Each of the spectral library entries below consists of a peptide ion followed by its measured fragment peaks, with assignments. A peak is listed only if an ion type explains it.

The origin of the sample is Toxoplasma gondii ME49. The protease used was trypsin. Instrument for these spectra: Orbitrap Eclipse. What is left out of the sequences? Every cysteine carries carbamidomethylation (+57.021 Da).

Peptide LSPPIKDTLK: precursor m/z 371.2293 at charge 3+
84.08 (34) K-NH3 immonium
86.10 (100) L/I immonium
129.10 (31) y1-H2O
130.09 (16) y1-NH3
147.11 (25) y1
173.13 (22) a2
183.11 (6) b2-H2O
201.12 (41) b2
272.17 (11) y7^3
361.24 (9) y3
407.75 (8) y7^2
456.28 (11) y8^2
476.27 (7) y4
604.36 (11) y5
717.45 (9) y6
814.50 (35) y7
Confidence in the match: 99%